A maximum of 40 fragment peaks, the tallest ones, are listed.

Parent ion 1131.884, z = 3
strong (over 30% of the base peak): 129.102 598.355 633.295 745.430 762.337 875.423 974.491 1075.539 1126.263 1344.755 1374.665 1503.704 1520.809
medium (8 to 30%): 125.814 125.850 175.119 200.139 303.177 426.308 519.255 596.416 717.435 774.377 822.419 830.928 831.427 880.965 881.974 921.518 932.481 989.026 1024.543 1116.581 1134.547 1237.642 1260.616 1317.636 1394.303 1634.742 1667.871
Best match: AKILGIDLGTTNSC[Propionamide]MAVMEGGQGTVLENSEGAR
Confidence: low, 60%
Other candidates: anything else - low, 40%
Precursor neutral mass: 3392.630 Da
Fragment matches: 175.119 y1, 303.177 y3, 519.255 y5, 633.295 y6, 762.337 y7, 875.423 y8, 974.491 y9, 1075.539 y10, 1260.616 y12, 1317.636 y13, 1374.665 y14, 1503.704 y15, 1634.742 y16, 200.139 b2, 426.308 b4, 596.416 b6, 830.928 b16²⁺, 822.419 b16-NH3²⁺, 831.427 b16²⁺ M+1

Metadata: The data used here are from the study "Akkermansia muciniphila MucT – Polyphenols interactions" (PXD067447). The sample material stems from Akkermansia muciniphila ATCC BAA-835. Experimental condition: strain: MucT (ATCC BAA-835); material: cells; medium: basal medium; treatment: vehicle control; time: 12 h. Enzyme used for proteolysis: trypsin. Spectra from Orbitrap Exploris 480, fragmentation method HCD.